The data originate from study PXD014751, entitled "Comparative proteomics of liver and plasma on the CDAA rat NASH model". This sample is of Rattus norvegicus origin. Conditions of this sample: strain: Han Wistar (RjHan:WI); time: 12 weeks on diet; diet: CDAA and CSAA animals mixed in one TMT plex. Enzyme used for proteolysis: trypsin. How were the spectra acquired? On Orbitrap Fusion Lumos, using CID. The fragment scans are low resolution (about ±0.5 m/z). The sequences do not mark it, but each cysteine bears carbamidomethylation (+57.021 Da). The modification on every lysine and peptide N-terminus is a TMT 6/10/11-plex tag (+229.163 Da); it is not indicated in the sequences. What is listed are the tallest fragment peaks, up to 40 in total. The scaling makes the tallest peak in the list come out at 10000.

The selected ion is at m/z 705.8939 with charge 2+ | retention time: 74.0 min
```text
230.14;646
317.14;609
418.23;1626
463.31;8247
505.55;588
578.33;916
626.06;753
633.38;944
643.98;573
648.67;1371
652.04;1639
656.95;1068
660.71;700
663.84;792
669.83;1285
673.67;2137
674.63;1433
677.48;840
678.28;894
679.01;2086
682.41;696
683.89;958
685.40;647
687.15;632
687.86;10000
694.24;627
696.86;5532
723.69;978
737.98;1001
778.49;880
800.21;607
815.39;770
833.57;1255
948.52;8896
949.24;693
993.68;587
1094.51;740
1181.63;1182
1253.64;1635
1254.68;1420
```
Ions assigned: b7 948.52, y2 463.31, parent-H2O++ 696.86, b2 418.23, b6 833.57, b4 633.38, y3 578.33, y5 778.49, y4 677.48, b6-H2O 815.39, y8 1094.51, b1 317.14, y7 993.68
Hits: {"STSQTVDSK": "confident, 99%"}
Molecular formula: C53[13C]8H105N13[15N]2O22 | Precursor mass error: -2.5 ppm | Share of listed intensity explained: 46% | Cleavages seen: 6 of 8 | Protein match: Ubiquinone biosynthesis O-methyltransferase, mitochondrial (Coq3, Q63159) | Position in protein: 87-95 | Organism: Rattus norvegicus | Termini: one end was not made by the enzyme